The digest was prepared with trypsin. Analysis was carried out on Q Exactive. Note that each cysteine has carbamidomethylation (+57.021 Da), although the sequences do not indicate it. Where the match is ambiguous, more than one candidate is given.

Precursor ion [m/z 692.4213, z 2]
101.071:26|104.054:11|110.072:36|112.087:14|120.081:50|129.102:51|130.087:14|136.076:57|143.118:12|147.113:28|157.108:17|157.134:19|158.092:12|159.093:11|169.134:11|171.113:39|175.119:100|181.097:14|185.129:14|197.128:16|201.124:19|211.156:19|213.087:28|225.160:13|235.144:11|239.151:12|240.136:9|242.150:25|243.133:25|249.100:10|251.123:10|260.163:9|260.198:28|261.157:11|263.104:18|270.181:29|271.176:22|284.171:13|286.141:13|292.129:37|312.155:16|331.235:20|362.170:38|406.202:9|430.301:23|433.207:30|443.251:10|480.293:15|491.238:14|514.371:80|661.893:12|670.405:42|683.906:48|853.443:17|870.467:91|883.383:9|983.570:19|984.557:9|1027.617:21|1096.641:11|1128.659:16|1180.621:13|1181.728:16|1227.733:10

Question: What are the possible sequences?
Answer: RVTPTVTDIIIR - 99%

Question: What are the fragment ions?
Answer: y1 (175.119); y4 (514.371); y9 (1027.617); y10 (1128.659); y11 (1227.733); b8 (870.467); b10 (1096.641); y1-H2O (157.108); y1-NH3 (158.092); y2-NH3 (271.176); b2-NH3 (239.151); b8-NH3 (853.443); p-NH3++ (683.906); int TDII (443.251); imm R-NH3 (112.087)

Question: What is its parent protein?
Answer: 40S ribosomal protein S3 (crp-10, Q7RV52), residues 43 to 54.

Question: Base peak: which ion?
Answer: The peak at m/z 175.119 is the ion y1, which here means the last residue (R), charge 1+.